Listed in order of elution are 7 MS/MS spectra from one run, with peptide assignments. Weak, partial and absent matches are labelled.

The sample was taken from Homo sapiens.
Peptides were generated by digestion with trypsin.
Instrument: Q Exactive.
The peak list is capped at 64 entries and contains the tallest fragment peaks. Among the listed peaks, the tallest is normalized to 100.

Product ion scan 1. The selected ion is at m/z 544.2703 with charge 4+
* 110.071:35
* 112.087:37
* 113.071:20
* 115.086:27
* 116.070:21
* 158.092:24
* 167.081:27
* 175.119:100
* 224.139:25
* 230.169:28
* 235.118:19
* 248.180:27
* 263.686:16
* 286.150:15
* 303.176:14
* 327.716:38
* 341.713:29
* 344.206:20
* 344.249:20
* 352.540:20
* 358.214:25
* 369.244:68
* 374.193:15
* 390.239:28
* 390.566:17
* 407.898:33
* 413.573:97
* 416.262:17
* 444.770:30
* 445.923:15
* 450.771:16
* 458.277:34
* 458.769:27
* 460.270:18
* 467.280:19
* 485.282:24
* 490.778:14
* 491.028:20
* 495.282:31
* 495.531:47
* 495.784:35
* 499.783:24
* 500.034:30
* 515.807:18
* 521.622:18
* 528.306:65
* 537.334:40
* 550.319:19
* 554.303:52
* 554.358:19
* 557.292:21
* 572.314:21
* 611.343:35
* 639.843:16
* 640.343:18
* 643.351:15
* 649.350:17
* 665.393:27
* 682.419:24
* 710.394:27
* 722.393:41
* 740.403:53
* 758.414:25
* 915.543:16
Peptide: [TMT6plex]-RPAQPHRPS[Phospho]PASS[Phospho]LQR (highly likely, 95%) or [TMT6plex]-RPAQPHRPS[Phospho]PAS[Phospho]SLQR (less likely, 5%)
Too few site-determining ions to place the modification firmly.
Mods: a TMT 6/10/11-plex tag on the N-terminus, phosphorylation on S9 and phosphorylation on S13
Labelled peaks for the leading candidate: 175.119: y1, 528.306: b7-NH3++, 740.403: y7-H3PO4, 537.334: b3-NH3, 112.087: imm. R-NH3, 110.071: imm. H, 341.713: b4++, 230.169: cleaved tag, 390.239: b5++, 665.393: b4-NH3, 458.769: b6++, 358.214: b7+++, 158.092: y1-NH3, 485.282: y4-H3PO4, 682.419: b4, 572.314: y5-H3PO4, 554.358: b3, 416.262: y3, 390.566: b8+++, 286.150: y2-NH3, 643.351: y6-H3PO4, 303.176: y2

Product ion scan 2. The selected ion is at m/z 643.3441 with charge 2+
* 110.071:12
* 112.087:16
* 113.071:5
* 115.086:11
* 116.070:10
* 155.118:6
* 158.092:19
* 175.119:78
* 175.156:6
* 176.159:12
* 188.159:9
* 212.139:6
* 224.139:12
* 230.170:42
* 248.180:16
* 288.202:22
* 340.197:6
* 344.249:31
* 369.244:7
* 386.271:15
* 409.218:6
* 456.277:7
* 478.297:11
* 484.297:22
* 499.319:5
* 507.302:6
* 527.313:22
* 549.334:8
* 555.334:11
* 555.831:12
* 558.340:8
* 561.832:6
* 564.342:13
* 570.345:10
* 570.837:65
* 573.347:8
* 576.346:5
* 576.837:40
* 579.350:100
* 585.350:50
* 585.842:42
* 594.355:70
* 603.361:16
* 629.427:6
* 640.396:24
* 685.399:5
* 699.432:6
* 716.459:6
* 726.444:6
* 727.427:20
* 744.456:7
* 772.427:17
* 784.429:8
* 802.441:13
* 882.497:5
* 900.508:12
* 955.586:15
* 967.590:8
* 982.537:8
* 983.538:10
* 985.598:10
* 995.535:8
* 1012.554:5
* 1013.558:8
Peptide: [TMT6plex]-RSALSSS[Phospho]LR (more likely than not, 70%) or [TMT6plex]-RSALSS[Phospho]SLR (less likely, 25%)
Too few site-determining ions to place the modification firmly.
Labelled peaks for the leading candidate: 175.119: y1, 594.355: precursor-H3PO4++, 230.170: cleaved tag, 640.396: b4-NH3, 288.202: y2, 527.313: b3-NH3, 727.427: b5-NH3, 158.092: y1-NH3, 112.087: imm. R-NH3, 386.271: b1, 802.441: y8-H3PO4, 900.508: b7-H3PO4, 456.277: b2-NH3, 744.456: b5, 507.302: b8-H3PO4++, 716.459: a5, 726.444: b5-H2O

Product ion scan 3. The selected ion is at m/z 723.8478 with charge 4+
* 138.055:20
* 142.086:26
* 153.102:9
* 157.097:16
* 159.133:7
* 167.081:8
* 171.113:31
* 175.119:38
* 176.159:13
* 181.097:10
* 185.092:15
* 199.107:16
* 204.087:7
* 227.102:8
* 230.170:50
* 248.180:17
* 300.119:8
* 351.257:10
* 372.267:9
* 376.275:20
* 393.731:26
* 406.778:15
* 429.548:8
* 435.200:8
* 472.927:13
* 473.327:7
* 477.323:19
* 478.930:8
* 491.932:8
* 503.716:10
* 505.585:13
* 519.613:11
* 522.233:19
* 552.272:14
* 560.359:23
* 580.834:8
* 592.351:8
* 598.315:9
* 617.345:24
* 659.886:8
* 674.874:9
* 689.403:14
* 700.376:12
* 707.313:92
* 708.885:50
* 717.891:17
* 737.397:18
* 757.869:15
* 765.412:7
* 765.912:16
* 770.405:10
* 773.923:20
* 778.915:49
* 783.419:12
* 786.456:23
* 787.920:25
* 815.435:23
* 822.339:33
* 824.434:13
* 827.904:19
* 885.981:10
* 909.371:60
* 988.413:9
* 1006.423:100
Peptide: [TMT6plex]-K[TMT6plex]RS[Phospho]SEC[Carbamidomethyl]LDGTLTPSDGQSMER (more likely than not, 80%) or [TMT6plex]-K[TMT6plex]RSS[Phospho]EC[Carbamidomethyl]LDGTLTPSDGQSMER (less likely, 15%)
Too few site-determining ions to place the modification firmly.
Labelled peaks for the leading candidate: 1006.423: y9, 707.313: y6, 909.371: y8, 708.885: b8-H3PO4++, 230.170: cleaved tag, 175.119: y1, 822.339: y7, 171.113: TP-CO internal, 787.920: b10-H3PO4++, 522.233: y4, 827.904: b10-H2O++, 737.397: b9-H3PO4++, 157.097: PS-CO internal, 199.107: TP internal, 406.778: b3-H3PO4++, 185.092: PS internal, 757.869: b8++, 505.585: b8+++, 181.097: TP-H2O internal, 503.716: y9++, 988.413: y9-H2O, 372.267: b2++, 167.081: PS-H2O internal, 429.548: b6+++, 435.200: y3, 300.119: PSD internal

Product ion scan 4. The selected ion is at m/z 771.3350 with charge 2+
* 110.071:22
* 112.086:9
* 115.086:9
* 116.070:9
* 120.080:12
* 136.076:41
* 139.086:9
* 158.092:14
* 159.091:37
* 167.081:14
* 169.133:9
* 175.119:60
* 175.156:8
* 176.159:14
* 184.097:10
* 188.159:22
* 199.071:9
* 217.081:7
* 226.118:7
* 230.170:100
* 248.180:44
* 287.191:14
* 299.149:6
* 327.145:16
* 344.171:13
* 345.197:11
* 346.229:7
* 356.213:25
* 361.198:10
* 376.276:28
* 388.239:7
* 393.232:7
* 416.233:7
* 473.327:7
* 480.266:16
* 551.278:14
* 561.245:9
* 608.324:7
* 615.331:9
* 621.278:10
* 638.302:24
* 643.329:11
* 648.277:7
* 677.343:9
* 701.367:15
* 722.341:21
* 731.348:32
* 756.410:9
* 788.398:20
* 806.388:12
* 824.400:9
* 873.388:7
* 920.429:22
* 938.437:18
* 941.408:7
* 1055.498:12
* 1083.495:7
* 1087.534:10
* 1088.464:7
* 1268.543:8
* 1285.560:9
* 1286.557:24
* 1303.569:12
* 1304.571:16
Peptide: [TMT6plex]-GS[Phospho]FSSENYWR (highly likely, 90%) or [TMT6plex]-GSFSS[Phospho]ENYWR (less likely, 5%)
Too few site-determining ions to place the modification firmly.
Mods: a TMT 6/10/11-plex tag on the N-terminus and phosphorylation on S2
Labelled peaks for the leading candidate: 230.170: cleaved tag, 175.119: y1, 136.076: imm. Y, 159.091: imm. W, 356.213: b2-H3PO4, 638.302: y4, 920.429: b7-H3PO4, 722.341: precursor-H3PO4++, 158.092: y1-NH3, 287.191: b1, 344.171: y2-NH3, 806.388: b6-H3PO4, 120.080: imm. F, 361.198: y2, 621.278: y4-NH3, 677.343: b5-H3PO4, 112.086: imm. R-NH3, 1083.495: b8-H3PO4, 941.408: y7

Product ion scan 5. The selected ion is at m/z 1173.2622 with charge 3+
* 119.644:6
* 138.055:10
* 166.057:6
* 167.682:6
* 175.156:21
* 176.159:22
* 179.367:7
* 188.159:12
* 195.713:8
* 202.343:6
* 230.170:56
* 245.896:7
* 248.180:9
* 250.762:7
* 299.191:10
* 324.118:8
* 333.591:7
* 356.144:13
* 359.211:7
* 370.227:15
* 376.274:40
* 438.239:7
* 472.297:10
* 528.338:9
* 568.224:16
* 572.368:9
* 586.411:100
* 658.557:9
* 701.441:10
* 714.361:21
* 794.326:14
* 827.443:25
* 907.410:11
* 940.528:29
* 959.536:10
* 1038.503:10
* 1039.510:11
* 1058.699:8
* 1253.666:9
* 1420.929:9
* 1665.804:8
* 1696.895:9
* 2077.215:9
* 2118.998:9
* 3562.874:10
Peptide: [TMT6plex]-S[Phospho]AENTILPEEETVVQNTS[Phospho]AGK[TMT6plex]DPLK[TMT6plex] (about even, 45%) or [TMT6plex]-S[Phospho]AENTILPEEETVVQNT[Phospho]SAGK[TMT6plex]DPLK[TMT6plex] (less likely, 35%) or [TMT6plex]-S[Phospho]AENTILPEEET[Phospho]VVQNTSAGK[TMT6plex]DPLK[TMT6plex] (less likely, 5%)
Too few site-determining ions to place the modification firmly.
Labelled peaks for the leading candidate: 586.411: y3, 230.170: cleaved tag, 376.274: y1, 940.528: b7-H3PO4, 827.443: b6-H3PO4, 714.361: b5-H3PO4, 370.227: b2-H3PO4, 794.326: b5-H2O, 356.144: PEE internal, 1039.510: b7 13C, 907.410: b6-H2O, 1038.503: b7, 701.441: y4, 1696.895: y11, 1058.699: y5

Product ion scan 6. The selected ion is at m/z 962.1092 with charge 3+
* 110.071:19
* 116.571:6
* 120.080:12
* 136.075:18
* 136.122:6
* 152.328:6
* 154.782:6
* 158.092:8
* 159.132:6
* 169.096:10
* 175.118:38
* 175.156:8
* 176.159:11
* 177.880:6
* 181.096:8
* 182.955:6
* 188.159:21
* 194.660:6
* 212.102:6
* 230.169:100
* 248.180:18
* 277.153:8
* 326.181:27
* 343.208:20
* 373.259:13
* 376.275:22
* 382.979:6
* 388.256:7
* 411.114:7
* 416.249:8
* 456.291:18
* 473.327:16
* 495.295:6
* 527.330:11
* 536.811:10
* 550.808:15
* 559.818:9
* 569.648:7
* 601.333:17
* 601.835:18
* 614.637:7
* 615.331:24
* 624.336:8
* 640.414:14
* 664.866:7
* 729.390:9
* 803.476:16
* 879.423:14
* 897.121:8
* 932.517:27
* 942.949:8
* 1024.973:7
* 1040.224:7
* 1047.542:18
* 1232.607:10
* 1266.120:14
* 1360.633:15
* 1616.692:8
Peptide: [TMT6plex]-WK[TMT6plex]S[Phospho]EEEVES[Phospho]DDEYLALPAR (almost certain, 99%)
Mods: a TMT 6/10/11-plex tag on the N-terminus, a TMT 6/10/11-plex tag on K2, phosphorylation on S3 and phosphorylation on S9
Labelled peaks: 230.169: cleaved tag, 175.118: y1, 326.181: y3-NH3, 932.517: y8, 615.331: b6-H3PO4++, 343.208: y3, 136.075: imm. Y, 456.291: y4, 1047.542: y9, 803.476: y7, 550.808: b5-H3PO4++, 1360.633: y12-H3PO4, 640.414: y6, 527.330: y5, 729.390: b8-H3PO4++, 416.249: b1, 158.092: y1-NH3, 388.256: a1, 664.866: b7-H3PO4++

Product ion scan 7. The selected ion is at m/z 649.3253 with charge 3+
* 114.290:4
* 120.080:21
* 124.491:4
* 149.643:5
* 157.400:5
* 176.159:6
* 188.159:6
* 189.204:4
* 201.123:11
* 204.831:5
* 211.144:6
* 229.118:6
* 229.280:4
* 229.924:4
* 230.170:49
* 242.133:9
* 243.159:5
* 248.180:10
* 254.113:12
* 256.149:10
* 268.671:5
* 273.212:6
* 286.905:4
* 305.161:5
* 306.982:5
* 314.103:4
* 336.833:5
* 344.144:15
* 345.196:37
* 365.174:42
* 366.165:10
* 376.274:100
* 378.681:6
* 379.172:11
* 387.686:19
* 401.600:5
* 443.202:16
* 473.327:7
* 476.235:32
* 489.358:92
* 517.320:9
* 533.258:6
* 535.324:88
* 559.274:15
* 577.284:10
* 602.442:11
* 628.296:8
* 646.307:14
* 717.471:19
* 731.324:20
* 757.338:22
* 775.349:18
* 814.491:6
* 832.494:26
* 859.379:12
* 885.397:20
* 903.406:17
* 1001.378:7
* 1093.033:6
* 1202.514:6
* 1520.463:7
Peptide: [TMT6plex]-DMTS[Phospho]EQLDDILK[TMT6plex] (highly likely, 95%) or [TMT6plex]-DMT[Phospho]SEQLDDILK[TMT6plex] (less likely, 5%)
Too few site-determining ions to place the modification firmly.
Mods: a TMT 6/10/11-plex tag on the N-terminus, phosphorylation on S4 and a TMT 6/10/11-plex tag on K12
Labelled peaks for the leading candidate: 376.274: y1, 489.358: y2, 230.170: cleaved tag, 345.196: b1, 476.235: b2, 832.494: y5, 717.471: y4, 775.349: b5-H3PO4, 903.406: b6-H3PO4, 344.144: LDD internal, 559.274: b3-H2O, 646.307: b4-H3PO4, 201.123: LD-CO internal, 602.442: y3, 577.284: b3, 1001.378: b6, 229.118: LD internal, 814.491: y5-H2O